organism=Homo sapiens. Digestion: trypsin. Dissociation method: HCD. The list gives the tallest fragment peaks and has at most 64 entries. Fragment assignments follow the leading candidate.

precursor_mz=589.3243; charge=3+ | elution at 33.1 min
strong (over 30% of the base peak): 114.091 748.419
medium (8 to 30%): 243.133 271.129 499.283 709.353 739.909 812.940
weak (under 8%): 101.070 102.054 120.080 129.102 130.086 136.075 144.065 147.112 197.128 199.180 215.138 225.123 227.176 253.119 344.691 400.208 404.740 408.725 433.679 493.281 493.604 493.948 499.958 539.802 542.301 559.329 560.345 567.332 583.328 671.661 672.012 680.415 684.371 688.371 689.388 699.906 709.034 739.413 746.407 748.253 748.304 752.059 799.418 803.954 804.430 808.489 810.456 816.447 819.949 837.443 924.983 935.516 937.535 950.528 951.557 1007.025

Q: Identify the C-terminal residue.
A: Lysine, i.e. K.

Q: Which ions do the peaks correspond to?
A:
y1 147.11
y5 559.33
y6 688.37
y6++ 344.69
y7++ 408.73
y13++ 748.42
y13+++ 499.28
y14++ 812.94
b2 271.13
b7 837.44
b8 950.53
b9++ 539.80
b13++ 746.41
y1-H2O 129.10
y1-NH3 130.09
y5-NH3 542.30
y7-NH3 799.42
y7-NH3++ 400.21
y13-H2O++ 739.41
y13-NH3++ 739.91
y14-NH3++ 804.43
b2-H2O 253.12
a1 114.09
a2 243.13
prec-H2O+++ 583.33
imm(Q) 101.07
imm(E) 102.05

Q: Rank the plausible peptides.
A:
- [Acetyl]-VEPLRAELQEGARQK | secure